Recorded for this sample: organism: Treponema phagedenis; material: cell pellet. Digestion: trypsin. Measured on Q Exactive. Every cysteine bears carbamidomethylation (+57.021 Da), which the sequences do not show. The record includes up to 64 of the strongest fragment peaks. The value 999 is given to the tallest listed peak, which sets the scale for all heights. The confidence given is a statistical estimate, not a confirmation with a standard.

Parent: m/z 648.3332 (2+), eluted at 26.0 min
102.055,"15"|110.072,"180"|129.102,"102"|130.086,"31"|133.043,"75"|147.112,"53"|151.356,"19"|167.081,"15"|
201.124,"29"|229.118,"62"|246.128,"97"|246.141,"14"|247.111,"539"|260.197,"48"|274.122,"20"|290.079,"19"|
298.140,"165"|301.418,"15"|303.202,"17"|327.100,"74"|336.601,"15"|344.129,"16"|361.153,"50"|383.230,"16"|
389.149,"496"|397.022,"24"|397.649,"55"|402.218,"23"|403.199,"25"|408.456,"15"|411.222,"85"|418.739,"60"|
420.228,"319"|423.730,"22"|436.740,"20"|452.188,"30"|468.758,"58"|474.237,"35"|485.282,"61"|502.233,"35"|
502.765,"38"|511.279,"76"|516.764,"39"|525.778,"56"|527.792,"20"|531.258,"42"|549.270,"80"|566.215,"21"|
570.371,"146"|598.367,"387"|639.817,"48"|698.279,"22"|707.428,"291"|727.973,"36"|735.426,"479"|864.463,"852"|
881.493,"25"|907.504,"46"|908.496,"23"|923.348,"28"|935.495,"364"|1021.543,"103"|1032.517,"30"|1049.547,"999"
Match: RVTQLHEANPM
Est. probability: 0.99
Also possible: none
Modifications: none | Formula: C54H90N18O17S | Calculated monoisotopic mass: 1294.6452 Da | Precursor mass error: +5.1 ppm | Explained intensity: 63% | Bond coverage: 6 of 10 | Observed mass: 1294.652 Da | Cleavage: one end was not made by the enzyme | Order not fixed by the main ion series: R1-Q4, P10-M11
Matched peaks:
m/z 102.055: imm E
m/z 110.072: imm H
m/z 201.124: internal VT
m/z 247.111: y(2)
m/z 344.129: y(3)-NH3
m/z 361.153: y(3)
m/z 423.730: b(7)-H2O++
m/z 452.188: internal HEAN
m/z 485.282: b(4)
m/z 516.764: b(9)-NH3++
m/z 570.371: a(5)
m/z 598.367: b(5)
m/z 639.817: parent-NH3++
m/z 707.428: a(6)
m/z 735.426: b(6)
m/z 864.463: b(7)
m/z 907.504: a(8)
m/z 935.495: b(8)
m/z 1032.517: b(9)-NH3
m/z 1049.547: b(9)